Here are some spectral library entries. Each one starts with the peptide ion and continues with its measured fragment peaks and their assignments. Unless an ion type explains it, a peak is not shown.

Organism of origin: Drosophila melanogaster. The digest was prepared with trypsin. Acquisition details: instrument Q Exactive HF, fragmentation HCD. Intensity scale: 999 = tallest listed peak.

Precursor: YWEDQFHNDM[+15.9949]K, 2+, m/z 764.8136
129.103 169 y1-H2O+
136.076 477 imm(Y)
159.092 234 imm(W)
294.149 401 y2+
322.155 999 a2+
350.149 681 b2+
459.218 161 y4-CH4SO+
523.223 300 y4+
596.279 251 y5-CH4SO+
660.279 338 y5+
807.344 218 y6+
935.416 189 y7+
986.436 316 y8-CH4SO+
1006.421 155 b7+
1050.440 333 y8+
1115.479 763 y9-CH4SO+
1179.477 667 y9+
1235.474 265 b9+
Reliability: firm, 99%

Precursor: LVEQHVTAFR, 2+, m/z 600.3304
84.045 95 imm(E-H2O)
86.097 562 imm(L/I)
110.072 126 imm(H)
175.118 217 y1+
185.165 792 a2+
201.123 100 internal-VT
213.160 429 b2+
322.190 99 y2+
365.704 201 y6++
393.223 160 y3+
395.168 90 internal-EQH
420.729 114 y7-H2O++
421.219 126 y7-NH3++
485.250 267 y8-H2O++
494.273 790 y4+
543.792 177 y9++
579.329 100 a5+
591.321 134 p-H2O++
593.341 668 y5+
607.321 160 b5+
730.400 814 y6+
841.435 92 y7-NH3+
858.464 375 y7+
987.503 999 y8+
Reliability: firm, 99%

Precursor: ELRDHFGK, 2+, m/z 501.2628
84.082 554 imm(K-NH3)
86.098 163 imm(L/I)
102.056 233 a1+
120.082 644 imm(F)
129.103 884 y1-H2O+
130.087 323 y1-NH3+
147.113 690 y1+
186.125 224 y2-H2O+
204.135 999 y2+
215.140 138 a2+
326.166 281 b5++
351.204 549 y3+
436.741 275 y7++
492.262 809 p-H2O++
514.268 348 b4+
633.308 191 b5-H2O+
651.322 862 b5+
770.393 242 a6+
798.394 331 b6+
Reliability: firm, 99%